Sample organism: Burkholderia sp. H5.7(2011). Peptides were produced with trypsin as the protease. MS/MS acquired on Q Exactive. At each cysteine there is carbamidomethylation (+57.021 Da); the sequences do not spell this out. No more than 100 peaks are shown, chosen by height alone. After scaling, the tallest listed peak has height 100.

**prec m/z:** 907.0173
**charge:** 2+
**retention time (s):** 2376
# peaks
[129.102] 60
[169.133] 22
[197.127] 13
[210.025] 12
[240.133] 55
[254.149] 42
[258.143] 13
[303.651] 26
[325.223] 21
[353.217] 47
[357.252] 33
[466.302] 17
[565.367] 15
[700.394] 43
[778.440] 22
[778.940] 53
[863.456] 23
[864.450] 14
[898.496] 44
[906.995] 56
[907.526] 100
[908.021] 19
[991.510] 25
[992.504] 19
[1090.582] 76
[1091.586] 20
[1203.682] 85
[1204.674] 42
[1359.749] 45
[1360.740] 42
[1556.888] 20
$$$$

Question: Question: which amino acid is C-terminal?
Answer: Lysine, symbol K.

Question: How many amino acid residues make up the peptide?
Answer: Length: 17 residues.

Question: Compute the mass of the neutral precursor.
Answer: A neutral mass of 1812.020 Da follows from (m/z − 1.00728) × 2.

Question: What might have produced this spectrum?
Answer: EKPVGVIVQYGGQTPLK [secure, 99%]

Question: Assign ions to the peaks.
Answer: y1-H2O at 129.102 | internal PV-CO at 169.133 | internal PV at 197.127 | b2-H2O at 240.133 | internal PVG at 254.149 | b2 at 258.143 | internal KPV at 325.223 | internal PVGV at 353.217 | internal PVGVI at 466.302 | internal PVGVIV at 565.367 | y7 at 700.394 | y15++ at 778.440 | y8 at 863.456 | parent-NH3++ at 898.496 | y9 at 991.510 | y10 at 1090.582 | y10 iso1 at 1091.586 | y13 at 1359.749

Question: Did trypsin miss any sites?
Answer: None were missed.

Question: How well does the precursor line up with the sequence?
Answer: That is an error of +3.0 ppm, since the calculated m/z is 907.0145.